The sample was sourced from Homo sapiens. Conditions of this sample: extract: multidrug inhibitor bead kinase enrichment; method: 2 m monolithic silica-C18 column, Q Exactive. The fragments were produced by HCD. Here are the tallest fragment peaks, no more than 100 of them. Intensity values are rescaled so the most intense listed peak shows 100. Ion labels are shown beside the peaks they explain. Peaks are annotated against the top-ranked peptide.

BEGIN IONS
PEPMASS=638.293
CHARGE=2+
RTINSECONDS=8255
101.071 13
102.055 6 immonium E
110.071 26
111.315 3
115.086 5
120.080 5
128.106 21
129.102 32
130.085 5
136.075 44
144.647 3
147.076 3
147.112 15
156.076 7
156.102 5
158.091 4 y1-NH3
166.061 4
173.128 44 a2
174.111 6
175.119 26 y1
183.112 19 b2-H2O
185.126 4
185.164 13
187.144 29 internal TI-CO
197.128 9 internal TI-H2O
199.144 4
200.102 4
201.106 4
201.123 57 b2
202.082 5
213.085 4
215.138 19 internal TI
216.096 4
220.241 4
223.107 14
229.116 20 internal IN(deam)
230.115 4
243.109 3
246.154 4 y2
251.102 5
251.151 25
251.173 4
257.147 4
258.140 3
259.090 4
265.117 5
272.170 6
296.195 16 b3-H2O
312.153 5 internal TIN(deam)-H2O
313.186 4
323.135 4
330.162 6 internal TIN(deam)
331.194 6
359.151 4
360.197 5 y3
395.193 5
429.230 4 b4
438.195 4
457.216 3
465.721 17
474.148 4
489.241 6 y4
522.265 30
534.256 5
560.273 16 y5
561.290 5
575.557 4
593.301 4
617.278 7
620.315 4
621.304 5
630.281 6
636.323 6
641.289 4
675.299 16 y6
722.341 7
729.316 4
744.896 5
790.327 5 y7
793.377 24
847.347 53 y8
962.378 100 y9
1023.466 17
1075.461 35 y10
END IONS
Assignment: VTIN(deam)GDDAENAR
Est. probability: 99%
Elemental formula: C50H82N16O23
Calculated monoisotopic mass: 1274.5739 Da
Bond coverage: 10 of 11
Precursor neutral mass: 1274.571 Da
Residues the ladder does not order: V1-T2